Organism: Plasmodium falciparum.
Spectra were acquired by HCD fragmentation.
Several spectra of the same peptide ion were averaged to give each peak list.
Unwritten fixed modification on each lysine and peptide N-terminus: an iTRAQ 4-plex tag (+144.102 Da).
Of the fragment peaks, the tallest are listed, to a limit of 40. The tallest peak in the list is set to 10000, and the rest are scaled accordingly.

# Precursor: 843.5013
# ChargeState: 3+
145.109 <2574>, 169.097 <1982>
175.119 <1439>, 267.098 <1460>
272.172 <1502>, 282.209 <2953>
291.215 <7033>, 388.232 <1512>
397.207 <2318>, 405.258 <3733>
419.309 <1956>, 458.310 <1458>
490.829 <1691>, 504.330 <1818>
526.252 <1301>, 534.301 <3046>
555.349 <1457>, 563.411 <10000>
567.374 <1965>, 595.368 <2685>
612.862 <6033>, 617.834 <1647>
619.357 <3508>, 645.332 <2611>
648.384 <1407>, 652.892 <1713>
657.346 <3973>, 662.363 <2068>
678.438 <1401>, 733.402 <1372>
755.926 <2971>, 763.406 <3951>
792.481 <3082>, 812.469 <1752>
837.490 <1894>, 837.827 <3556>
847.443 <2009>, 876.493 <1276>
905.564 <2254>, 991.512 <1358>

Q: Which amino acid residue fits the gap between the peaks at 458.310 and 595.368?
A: Gap of 137.058 observed, consistent with residue mass 137.059 for histidine (H).

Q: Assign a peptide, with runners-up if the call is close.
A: ISLHLKEDATNLLNDKK (prob. 99%)

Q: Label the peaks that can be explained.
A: 291.215 y1 +K; 563.411 y2 +K; 282.209 y2(2+); 678.438 y3 +D; 792.481 y4 +N; 905.564 y5 +L; 652.892 y9(2+); 458.310 b3 +ISL; 595.368 b4 +H; 490.829 b6(2+) +LK; 555.349 b7(2+) +E; 612.862 b8(2+) +D; 648.384 b9(2+) +A; 755.926 b11(2+) +TN; 812.469 b12(2+) +L; 388.232 y4-NH3(2+); 567.374 a4; 837.490 precursor-H2O(3+); 837.827 precursor-NH3(3+); 145.109 tag ion

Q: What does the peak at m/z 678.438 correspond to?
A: The identity of the m/z 678.438 peak is y3: the last 3 residues (DKK), charge 1+.

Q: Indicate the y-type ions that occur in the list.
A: y1, y2, y3, y4, y5 and y9.

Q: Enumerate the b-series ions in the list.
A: b3, b4, b6, b7, b8, b9, b11 and b12.